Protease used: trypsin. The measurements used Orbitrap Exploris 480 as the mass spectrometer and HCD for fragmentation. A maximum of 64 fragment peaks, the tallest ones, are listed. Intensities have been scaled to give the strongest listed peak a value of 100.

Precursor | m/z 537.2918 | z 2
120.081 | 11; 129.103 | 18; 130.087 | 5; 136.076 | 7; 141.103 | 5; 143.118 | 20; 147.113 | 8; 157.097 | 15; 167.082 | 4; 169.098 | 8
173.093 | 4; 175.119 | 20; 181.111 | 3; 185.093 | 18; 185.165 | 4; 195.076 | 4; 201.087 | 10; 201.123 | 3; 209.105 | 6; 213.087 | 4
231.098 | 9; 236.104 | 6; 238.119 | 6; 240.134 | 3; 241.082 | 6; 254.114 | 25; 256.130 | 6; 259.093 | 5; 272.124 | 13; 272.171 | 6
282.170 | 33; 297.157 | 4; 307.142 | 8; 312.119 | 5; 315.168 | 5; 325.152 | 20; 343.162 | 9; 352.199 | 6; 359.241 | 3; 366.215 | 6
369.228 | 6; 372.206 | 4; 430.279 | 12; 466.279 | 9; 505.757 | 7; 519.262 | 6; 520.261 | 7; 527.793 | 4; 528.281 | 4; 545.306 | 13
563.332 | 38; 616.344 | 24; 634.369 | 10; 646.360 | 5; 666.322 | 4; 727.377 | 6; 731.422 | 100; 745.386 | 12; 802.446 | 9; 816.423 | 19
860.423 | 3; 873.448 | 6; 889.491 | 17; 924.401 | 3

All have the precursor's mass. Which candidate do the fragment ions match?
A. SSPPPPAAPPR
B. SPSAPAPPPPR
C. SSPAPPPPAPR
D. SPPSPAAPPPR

SPSAPAPPPPR, option B. b and y ions that find a matching peak: 5 for A, 13 for B, 8 for C and 6 for D.

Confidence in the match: 0.99
Fragment ions: 141.103 [AP-CO internal], 157.097 [a2], 167.082 [b2-H2O], 169.098 [AP internal], 175.119 [y1], 185.093 [b2], 238.119 [PSA-H2O internal], 240.134 [APA internal], 254.114 [b3-H2O], 256.130 [PSA internal], 272.124 [b3], 272.171 [y2], 282.170 [y5^2], 315.168 [a4], 325.152 [b4-H2O], 343.162 [b4], 352.199 [y3-NH3], 366.215 [y7^2], 369.228 [y3], 466.279 [y4], 528.281 [precursor-H2O^2], 563.332 [y5], 634.369 [y6], 731.422 [y7], 889.491 [y9]